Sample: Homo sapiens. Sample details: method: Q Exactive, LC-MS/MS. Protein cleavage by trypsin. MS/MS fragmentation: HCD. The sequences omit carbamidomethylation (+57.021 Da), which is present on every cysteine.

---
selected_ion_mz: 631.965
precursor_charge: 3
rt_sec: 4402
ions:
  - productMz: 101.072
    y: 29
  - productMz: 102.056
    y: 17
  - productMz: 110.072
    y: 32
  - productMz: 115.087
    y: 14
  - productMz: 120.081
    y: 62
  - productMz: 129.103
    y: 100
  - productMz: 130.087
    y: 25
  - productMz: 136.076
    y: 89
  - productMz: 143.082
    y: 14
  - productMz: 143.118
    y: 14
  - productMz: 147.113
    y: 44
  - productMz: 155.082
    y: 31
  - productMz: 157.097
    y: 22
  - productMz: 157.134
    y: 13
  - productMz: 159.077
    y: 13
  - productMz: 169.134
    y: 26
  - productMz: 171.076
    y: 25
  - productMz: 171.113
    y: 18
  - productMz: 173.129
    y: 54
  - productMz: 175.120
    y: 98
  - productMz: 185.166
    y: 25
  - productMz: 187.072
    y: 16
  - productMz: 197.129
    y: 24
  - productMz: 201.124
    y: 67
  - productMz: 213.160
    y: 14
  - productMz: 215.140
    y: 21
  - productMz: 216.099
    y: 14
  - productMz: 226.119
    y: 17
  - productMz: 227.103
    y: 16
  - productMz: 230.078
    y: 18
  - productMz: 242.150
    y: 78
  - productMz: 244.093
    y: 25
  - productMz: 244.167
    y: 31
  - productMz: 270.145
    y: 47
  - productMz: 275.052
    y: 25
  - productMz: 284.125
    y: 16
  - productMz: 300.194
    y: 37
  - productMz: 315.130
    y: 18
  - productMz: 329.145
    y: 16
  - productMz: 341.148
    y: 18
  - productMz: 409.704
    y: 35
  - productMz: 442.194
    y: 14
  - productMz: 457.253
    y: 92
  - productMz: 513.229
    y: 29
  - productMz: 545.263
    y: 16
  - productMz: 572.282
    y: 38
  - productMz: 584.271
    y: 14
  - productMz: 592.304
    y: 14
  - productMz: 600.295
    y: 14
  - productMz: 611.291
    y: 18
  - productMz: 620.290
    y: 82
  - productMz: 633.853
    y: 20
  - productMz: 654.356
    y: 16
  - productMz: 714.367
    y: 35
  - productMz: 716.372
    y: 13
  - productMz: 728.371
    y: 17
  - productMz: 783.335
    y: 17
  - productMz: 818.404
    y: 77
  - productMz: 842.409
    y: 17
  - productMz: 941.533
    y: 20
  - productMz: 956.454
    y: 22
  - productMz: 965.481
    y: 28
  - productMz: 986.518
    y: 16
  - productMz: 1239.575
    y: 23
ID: [+42.0106]-AGVGDAAAPGEGGGGGVDGPQR, 99%
Modified residues: acetylation on the N-terminus; Chemical formula: C76H120N26O31; Calculated mass: 1892.8613 Da; Matched intensity: 40%; Bond coverage: 12 of 21; Protein match: Transmembrane anterior posterior transformation protein 1 homolog (TAPT1, Q6NXT6); Protein positions: 2-23; Taxon: Homo sapiens; Observed mass: 1892.873 Da; Order not fixed by the main ion series: A1-G2, G4-D5, P9-E11, G16-V17, G19-Q21
Ions assigned:
101.072	imm. Q
102.056	imm. E
143.082	a2
171.076	b2
175.120	y1
226.119	int(APG)
242.150	a3
244.093	int(GDA)
270.145	b3
284.125	int(PGE)
315.130	int(GDAA)
329.145	int(GVGD)
341.148	int(PGEG)
442.194	b5
457.253	y4
513.229	b6
572.282	y5
584.271	b7
611.291	y14-18^2+
620.290	y14^2+
728.371	y7
842.409	y9
956.454	y11
1239.575	y14